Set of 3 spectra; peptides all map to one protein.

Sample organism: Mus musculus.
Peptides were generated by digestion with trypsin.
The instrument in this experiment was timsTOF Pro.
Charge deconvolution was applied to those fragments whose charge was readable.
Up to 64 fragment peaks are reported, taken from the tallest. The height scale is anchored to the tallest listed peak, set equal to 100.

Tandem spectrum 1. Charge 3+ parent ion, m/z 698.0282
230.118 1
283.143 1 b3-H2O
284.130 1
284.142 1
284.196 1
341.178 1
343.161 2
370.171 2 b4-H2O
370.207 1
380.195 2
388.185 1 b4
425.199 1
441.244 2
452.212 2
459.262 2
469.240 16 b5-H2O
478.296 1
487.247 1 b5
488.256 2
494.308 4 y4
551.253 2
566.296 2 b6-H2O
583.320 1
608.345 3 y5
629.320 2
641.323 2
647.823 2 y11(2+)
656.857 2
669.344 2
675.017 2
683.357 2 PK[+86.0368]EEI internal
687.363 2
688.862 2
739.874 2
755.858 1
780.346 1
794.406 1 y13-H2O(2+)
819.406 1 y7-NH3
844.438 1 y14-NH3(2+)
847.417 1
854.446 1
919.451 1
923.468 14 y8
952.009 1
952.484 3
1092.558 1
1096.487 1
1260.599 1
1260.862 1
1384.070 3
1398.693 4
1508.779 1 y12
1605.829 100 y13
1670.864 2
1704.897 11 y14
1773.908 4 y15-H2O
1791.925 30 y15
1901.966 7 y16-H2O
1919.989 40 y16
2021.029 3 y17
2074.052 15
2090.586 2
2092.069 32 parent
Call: ATQSVPK[+86.0368]EEISNNNPHLK (confidence 0.90)

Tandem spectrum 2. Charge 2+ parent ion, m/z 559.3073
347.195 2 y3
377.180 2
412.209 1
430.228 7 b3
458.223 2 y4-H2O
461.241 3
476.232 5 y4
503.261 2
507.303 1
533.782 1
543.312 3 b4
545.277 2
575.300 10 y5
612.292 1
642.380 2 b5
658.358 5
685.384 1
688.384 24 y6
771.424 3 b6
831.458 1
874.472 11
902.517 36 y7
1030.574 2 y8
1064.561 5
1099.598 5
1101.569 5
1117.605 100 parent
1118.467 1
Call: SQK[+86.0368]LVEEAK (confidence 0.90)

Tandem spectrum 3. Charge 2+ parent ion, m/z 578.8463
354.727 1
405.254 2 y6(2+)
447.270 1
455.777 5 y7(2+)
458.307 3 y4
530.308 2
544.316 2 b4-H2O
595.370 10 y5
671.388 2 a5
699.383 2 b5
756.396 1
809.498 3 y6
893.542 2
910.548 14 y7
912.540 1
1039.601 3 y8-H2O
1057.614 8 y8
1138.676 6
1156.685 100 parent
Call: VFTK[+86.0368]HGLLR (confidence 0.90)

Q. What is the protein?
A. GrpE protein homolog 1, mitochondrial (Grpel1, Q99LP6).

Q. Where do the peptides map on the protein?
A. SQKLVEEAK (92-100), ATQSVPKEEISNNNPHLK (121-138), VFTKHGLLR (154-162).

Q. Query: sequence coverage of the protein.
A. Of 217 residues, they cover 36 (17%).